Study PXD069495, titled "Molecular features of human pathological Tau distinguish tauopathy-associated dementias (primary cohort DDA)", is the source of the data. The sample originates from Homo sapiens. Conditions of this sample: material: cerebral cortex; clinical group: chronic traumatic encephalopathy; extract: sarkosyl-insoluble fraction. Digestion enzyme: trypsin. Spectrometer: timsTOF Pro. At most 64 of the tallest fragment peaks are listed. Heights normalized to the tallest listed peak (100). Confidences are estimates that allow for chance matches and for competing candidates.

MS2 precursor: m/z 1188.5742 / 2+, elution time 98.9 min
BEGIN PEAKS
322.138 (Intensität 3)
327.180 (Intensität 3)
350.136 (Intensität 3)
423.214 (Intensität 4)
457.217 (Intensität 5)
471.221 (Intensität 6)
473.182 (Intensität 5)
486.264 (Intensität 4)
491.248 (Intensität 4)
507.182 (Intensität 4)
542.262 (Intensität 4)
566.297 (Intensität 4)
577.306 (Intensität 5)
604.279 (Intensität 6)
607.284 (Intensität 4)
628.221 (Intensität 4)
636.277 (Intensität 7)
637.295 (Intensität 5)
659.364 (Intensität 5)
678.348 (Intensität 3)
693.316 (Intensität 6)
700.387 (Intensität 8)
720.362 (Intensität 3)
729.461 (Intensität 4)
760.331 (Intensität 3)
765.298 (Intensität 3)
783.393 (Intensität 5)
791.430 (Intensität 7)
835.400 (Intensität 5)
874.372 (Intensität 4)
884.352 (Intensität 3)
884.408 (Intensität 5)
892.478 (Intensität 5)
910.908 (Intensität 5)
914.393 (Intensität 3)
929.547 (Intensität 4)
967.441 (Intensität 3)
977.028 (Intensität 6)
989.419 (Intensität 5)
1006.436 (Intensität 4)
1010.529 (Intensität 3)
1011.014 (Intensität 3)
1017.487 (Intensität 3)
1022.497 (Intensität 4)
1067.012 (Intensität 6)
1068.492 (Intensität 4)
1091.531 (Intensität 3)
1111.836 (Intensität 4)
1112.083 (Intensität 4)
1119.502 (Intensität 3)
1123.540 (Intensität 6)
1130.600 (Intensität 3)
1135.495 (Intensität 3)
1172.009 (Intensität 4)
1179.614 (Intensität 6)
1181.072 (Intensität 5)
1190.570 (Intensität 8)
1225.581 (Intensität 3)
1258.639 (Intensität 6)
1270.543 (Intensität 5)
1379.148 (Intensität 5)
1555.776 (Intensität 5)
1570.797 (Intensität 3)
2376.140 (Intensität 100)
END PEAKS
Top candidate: VGEYWWNAILEGEEPIDIDK [0.60]
Observed mass: 2375.134 Da
Peak identities:
BEGIN PEAKS
322.138 (Intensität 3) = ?
327.180 (Intensität 3) = ?
350.136 (Intensität 3) = ?
423.214 (Intensität 4) = ?
457.217 (Intensität 5) = ?
471.221 (Intensität 6) = ?
473.182 (Intensität 5) = ?
486.264 (Intensität 4) = ?
491.248 (Intensität 4) = ?
507.182 (Intensität 4) = ?
542.262 (Intensität 4) = ?
566.297 (Intensität 4) = ?
577.306 (Intensität 5) = ?
604.279 (Intensität 6) = ?
607.284 (Intensität 4) = ?
628.221 (Intensität 4) = ?
636.277 (Intensität 7) = ?
637.295 (Intensität 5) = ?
659.364 (Intensität 5) = ?
678.348 (Intensität 3) = ?
693.316 (Intensität 6) = ?
700.387 (Intensität 8) = y6
720.362 (Intensität 3) = ?
729.461 (Intensität 4) = ?
760.331 (Intensität 3) = ?
765.298 (Intensität 3) = ?
783.393 (Intensität 5) = ?
791.430 (Intensität 7) = ?
835.400 (Intensität 5) = ?
874.372 (Intensität 4) = ?
884.352 (Intensität 3) = ?
884.408 (Intensität 5) = ?
892.478 (Intensität 5) = ?
910.908 (Intensität 5) = ?
914.393 (Intensität 3) = ?
929.547 (Intensität 4) = ?
967.441 (Intensität 3) = ?
977.028 (Intensität 6) = ?
989.419 (Intensität 5) = b8-NH3
1006.436 (Intensität 4) = b8
1010.529 (Intensität 3) = ?
1011.014 (Intensität 3) = ?
1017.487 (Intensität 3) = ?
1022.497 (Intensität 4) = ?
1067.012 (Intensität 6) = ?
1068.492 (Intensität 4) = ?
1091.531 (Intensität 3) = ?
1111.836 (Intensität 4) = ?
1112.083 (Intensität 4) = ?
1119.502 (Intensität 3) = ?
1123.540 (Intensität 6) = ?
1130.600 (Intensität 3) = ?
1135.495 (Intensität 3) = ?
1172.009 (Intensität 4) = ?
1179.614 (Intensität 6) = ?
1181.072 (Intensität 5) = ?
1190.570 (Intensität 8) = ?
1225.581 (Intensität 3) = ?
1258.639 (Intensität 6) = ?
1270.543 (Intensität 5) = ?
1379.148 (Intensität 5) = ?
1555.776 (Intensität 5) = y14
1570.797 (Intensität 3) = ?
2376.140 (Intensität 100) = p
END PEAKS